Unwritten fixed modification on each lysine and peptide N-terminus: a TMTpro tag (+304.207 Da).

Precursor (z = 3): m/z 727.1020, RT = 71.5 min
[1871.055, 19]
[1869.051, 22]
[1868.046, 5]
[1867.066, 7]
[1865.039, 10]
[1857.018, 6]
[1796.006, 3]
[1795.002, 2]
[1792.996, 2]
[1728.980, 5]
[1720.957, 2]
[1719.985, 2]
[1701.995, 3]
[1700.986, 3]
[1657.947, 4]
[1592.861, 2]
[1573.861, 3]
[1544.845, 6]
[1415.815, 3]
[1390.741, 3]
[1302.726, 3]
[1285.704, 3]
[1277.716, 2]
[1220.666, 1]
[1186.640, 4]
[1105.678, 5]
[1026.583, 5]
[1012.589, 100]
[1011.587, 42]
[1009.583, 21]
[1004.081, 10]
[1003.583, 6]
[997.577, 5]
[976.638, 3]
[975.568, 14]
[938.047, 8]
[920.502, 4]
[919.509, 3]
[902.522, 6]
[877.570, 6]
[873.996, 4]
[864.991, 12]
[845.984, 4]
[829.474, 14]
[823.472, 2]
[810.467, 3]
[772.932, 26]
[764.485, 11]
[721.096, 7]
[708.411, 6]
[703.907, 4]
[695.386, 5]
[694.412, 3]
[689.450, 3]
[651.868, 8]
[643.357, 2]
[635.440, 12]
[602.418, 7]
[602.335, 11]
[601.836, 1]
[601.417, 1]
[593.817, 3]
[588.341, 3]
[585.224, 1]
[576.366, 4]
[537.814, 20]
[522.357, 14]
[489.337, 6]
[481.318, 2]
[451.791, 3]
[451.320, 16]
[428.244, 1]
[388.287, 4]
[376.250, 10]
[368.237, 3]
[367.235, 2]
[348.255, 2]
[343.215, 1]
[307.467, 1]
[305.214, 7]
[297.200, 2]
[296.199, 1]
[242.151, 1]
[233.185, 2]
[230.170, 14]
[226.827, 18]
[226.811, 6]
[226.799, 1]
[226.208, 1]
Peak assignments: 451.320 y1 +K | 522.357 y2 +A | 635.440 y3 +L | 764.485 y4 +E | 877.570 y5 +I | 976.638 y6 +V | 1105.678 y7 +E | 1277.716 y9 +GD | 845.984 y13(2+) | 902.522 y14(2+) +I | 376.250 b1 +A | 489.337 b2 +I | 602.418 b3 +I | 689.450 b4 +S | 451.791 b6(2+) +GR | 537.814 b8(2+) +GD | 602.335 b9(2+) +E | 1302.726 b10 +V | 651.868 b10(2+) | 1415.815 b11 +I | 708.411 b11(2+) | 1544.845 b12 +E | 772.932 b12(2+) | 1657.947 b13 +L | 829.474 b13(2+) | 1728.980 b14 +A | 864.991 b14(2+) | 1186.640 b9-17 | 593.817 b9-17(2+) | 1285.704 b10-17 | 643.357 b10-17(2+) | 348.255 a1 | 1700.986 a14 | 721.096 prec-18(3+) | 305.214 cleaved tag | 1701.995 a14 isotope
Best hit: AIISGRGDEVIELAK
ID confidence: 99%
Modified residues: only the fixed ones
Monoisotopic mass: 2178.2869 Da
Intensity explained: 39%
Cleavages seen: 12 of 14
Stretches of unproven order: G5-R6, G7-D8

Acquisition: Digested with trypsin. The instrument was Orbitrap Fusion Lumos.